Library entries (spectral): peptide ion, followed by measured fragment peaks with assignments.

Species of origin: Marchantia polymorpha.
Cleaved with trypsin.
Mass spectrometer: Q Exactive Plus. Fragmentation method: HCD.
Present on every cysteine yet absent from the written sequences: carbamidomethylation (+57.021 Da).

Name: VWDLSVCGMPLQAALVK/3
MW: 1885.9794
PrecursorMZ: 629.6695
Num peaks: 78
101.071 12 imm. Q
102.055 23
103.265 7
104.053 48 imm. M
104.154 6
111.031 6
116.326 6
118.583 6
118.688 6
120.080 38
125.947 5
126.078 15
127.086 14
129.101 22 y1-18
130.064 12
130.086 13 y1-17
133.042 19 imm. C(cam)
133.085 8
136.075 41
147.112 16 y1
154.073 6
159.090 13 imm. W
169.132 13
170.459 6
175.118 10
183.112 8
183.148 22
185.164 7
197.128 9
201.122 14
204.133 10
211.143 9
215.137 10
218.058 7
229.118 8
243.133 8
258.159 8 a2
286.153 12 b2
302.111 8
339.201 17 int(PLQ)
348.580 7
381.208 8
382.185 8
385.195 19
386.145 7
397.206 7
401.180 20 b3
410.237 9 int(PLQA)
413.226 18
413.713 7
419.221 20
419.479 7
420.268 51 y8^2+
430.304 9 y4
432.155 9
481.278 13 int(PLQAA)
501.338 8 y5
532.308 10
583.282 13 b5-18
594.356 22 int(PLQAAL)
603.339 21
623.323 8
682.875 7
717.374 7
719.413 8
728.391 10
732.385 10
742.478 11 y7
744.826 8
822.378 9
825.438 53
839.531 100 y8
865.432 29
895.433 18
899.383 9
1027.594 14 y10
1066.223 7
1187.628 10 y11
P(correct): 0.99

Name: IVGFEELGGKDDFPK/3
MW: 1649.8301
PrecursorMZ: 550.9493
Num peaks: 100
102.055 7 imm. E
110.071 3
120.081 28 imm. F
129.102 16 y1-18
130.086 5 y1-17
136.075 5
147.113 12 y1
157.097 2 int(VG)
159.092 2
169.133 5
173.128 2
175.119 3
177.102 26 int(GF-28)
183.113 2
183.149 2
185.164 100 a2
186.124 2 int(GK)
197.128 5
199.108 3
199.181 3
201.124 3
205.097 28 int(GF)
213.159 25 b2
215.139 4 int(EL-28)
226.155 8 y2-18
227.103 4
231.097 4 int(EE-28)
241.082 3 int(EE-18)
243.133 2 int(EL)
244.165 38 y2
249.124 3 int(FE-28)
259.092 13 int(EE)
260.196 2
270.181 3 b3
277.117 5 int(FE)
304.166 2 int(VGF)
334.139 14 int(GFE)
347.230 3
354.168 2 int(EEL-18)
356.146 2
372.178 3 int(EEL)
391.233 15 y3
406.157 4 int(FEE)
433.212 2
435.189 3
444.283 4
463.180 11 int(GFEE)
488.757 7 y9^2+
492.262 2
501.268 53
506.261 9 y4
515.785 2 b10^2+
531.245 2
533.310 2
544.277 4 y10-18^2+
548.273 3
553.277 8 y10^2+
563.247 2
576.268 4
586.285 2
608.793 6 y11-18^2+
611.840 2
617.800 13 y11^2+
620.267 10
621.281 6 y5
646.390 2
679.321 3
691.331 10 y12^2+
703.897 2
710.845 4 y13-18^2+
719.844 57 y13^2+
733.350 5
749.380 3 y6
760.375 2 y14-18^2+
769.379 16 y14^2+
775.430 7
806.404 8 y7
820.421 2
844.375 3
845.402 2
862.392 2
863.424 43 y8
899.565 2
904.478 10
933.436 4
958.489 2 y9-18
973.422 2
976.509 19 y9
991.433 2
1001.523 7
1048.458 7
1087.538 3 y10-18
1105.547 12 y10
1147.494 2
1167.505 2
1195.523 8
1216.587 2 y11-18
1234.599 5 y11
1235.587 3
1294.599 2
P(correct): 0.99